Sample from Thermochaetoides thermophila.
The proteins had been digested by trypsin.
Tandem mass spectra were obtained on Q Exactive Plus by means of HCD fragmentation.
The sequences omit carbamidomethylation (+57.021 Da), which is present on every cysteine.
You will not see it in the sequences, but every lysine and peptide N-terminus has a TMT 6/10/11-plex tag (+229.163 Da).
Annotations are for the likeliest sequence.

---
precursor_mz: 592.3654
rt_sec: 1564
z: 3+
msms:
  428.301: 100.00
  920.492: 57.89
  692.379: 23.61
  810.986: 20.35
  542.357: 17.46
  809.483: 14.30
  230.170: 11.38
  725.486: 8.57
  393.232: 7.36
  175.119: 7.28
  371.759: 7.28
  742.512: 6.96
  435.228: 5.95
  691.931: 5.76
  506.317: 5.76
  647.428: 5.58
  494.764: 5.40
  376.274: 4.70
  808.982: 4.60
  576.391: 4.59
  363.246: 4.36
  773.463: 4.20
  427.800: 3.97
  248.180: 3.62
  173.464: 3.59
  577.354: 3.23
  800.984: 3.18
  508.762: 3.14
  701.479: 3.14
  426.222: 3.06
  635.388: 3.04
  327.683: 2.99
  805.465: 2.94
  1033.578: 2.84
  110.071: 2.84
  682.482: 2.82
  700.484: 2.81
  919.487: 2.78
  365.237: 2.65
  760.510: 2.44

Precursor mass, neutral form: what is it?
1774.074 Da, found by subtracting 1.00728 from the m/z and multiplying the difference by 3.

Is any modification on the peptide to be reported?
Modifications to report: none.

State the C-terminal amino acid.
That is arginine (R).

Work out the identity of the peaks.
175.119 y1 +R; 742.512 y4 +PIK; 371.759 y4²⁺; 428.301 y5²⁺ +I; 542.357 y7²⁺ +LD; 635.388 y9²⁺ +AD; 691.931 y10²⁺ +I; 393.232 b1 +Y; 506.317 b2 +I; 577.354 b3 +A; 692.379 b4 +D; 805.465 b5 +L; 920.492 b6 +D; 1033.578 b7 +I; 800.984 b10²⁺ +PIK; 725.486 y4-NH3; 363.246 y4-NH3²⁺; 365.237 a1; 230.170 whole tag

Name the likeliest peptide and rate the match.
YIADLDIPIKR - 0.99

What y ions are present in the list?
y1, y4, y5, y7, y9 and y10.

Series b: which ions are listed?
b1, b2, b3, b4, b5, b6, b7 and b10.

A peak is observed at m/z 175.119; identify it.
m/z 175.119 is assigned as y1, that is, the last residue (R), charge 1+.